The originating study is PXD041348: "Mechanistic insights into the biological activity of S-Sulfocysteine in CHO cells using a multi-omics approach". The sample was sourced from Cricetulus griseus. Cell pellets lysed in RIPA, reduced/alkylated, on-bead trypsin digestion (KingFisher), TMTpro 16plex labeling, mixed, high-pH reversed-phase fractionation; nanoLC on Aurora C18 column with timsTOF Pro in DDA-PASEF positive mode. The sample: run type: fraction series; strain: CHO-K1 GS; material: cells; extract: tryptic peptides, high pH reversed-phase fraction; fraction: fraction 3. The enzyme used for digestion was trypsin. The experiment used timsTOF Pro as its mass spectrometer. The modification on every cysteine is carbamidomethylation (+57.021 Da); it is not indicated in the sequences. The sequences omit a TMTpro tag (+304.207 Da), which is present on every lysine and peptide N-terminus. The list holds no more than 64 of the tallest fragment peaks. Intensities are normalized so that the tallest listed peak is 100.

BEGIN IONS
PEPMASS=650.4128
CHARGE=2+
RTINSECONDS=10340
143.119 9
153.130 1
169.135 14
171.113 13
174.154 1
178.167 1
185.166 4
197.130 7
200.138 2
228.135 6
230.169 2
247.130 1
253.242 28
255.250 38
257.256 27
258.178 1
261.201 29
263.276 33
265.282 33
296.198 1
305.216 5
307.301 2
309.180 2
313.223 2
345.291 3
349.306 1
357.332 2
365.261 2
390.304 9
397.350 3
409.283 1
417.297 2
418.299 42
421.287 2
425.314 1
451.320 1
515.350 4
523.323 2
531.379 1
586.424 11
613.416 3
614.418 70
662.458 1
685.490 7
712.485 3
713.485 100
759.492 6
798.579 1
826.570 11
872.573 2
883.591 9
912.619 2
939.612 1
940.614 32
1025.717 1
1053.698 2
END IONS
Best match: LPVVIGGLLD
Certainty: 99%
Modified residues: only the fixed ones | Molecular formula: C55[13C]7H107N11[15N]2O16 | Error: -1.8 ppm | Order taken from the database: L9-D10
Labelled peaks: y2 +LD = 247.13 | b1 +L = 418.30 | b2 +P = 515.35 | b3 +V = 614.42 | b4 +V = 713.49 | b5 +I = 826.57 | b6 +G = 883.59 | b7 +G = 940.61 | b8 +L = 1053.70 | a1 = 390.30 | a3 = 586.42 | a4 = 685.49 | a5 = 798.58 | a7 = 912.62 | int IG-CO = 143.12 | int PV-CO = 169.14 | int IG = 171.11 | int PV = 197.13 | int IGG = 228.14 | int PVV = 296.20 | int PVVI = 409.28 | int PVVIGG = 523.32 | cleaved tag = 305.22